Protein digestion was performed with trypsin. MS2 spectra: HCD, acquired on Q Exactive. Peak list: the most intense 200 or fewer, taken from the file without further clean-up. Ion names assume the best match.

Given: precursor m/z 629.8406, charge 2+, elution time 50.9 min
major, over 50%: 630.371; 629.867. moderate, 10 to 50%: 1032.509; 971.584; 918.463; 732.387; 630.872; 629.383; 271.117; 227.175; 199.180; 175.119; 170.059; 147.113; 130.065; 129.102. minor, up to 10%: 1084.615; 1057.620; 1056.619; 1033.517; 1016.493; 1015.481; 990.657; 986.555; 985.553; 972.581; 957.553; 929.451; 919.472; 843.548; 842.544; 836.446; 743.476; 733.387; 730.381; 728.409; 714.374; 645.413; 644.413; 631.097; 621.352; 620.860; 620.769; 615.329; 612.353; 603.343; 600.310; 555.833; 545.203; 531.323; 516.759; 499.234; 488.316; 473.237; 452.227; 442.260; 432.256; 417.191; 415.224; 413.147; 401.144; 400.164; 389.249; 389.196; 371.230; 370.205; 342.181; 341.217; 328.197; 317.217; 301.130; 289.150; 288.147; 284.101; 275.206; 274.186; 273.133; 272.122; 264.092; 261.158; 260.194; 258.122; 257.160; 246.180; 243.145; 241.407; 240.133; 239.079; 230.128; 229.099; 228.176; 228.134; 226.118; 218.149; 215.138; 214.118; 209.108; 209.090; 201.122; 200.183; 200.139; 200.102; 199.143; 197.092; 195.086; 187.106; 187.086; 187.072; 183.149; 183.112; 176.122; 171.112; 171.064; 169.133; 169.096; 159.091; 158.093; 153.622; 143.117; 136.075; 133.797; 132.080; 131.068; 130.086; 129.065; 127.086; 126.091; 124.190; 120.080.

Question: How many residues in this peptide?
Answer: A total of 10 residues.

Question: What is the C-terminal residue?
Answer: It is lysine (K).

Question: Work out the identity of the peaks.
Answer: [(147.113, "y1 +K"), (275.206, "y2 +K"), (389.249, "y3 +N"), (488.316, "y4 +V"), (603.343, "y5 +D"), (732.387, "y6 +E"), (918.463, "y7 +W"), (1032.509, "y8 +N"), (516.759, "y8++"), (227.175, "b2 +LI"), (341.217, "b3 +N"), (129.102, "y1-H2O"), (130.086, "y1-NH3"), (714.374, "y6-H2O"), (1015.481, "y8-NH3"), (199.180, "a2"), (159.091, "immonium W"), (200.183, "a2 M+1"), (228.176, "b2 M+1"), (733.387, "y6 M+1"), (919.472, "y7 M+1"), (1016.493, "y8-NH3 M+1"), (1033.517, "y8 M+1")]

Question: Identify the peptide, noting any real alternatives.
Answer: LINWEDVNKK
How sure: 99%
Other possibilities: none close

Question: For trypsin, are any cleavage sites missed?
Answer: The enzyme failed to cut after K9, giving a count of 1.

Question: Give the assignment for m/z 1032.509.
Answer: m/z 1032.509 is y8: the last 8 residues (NWEDVNKK), charge 1+.

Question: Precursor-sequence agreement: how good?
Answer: Error -4.0 ppm vs. calculated m/z 629.8431.

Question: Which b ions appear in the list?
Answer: b2 and b3.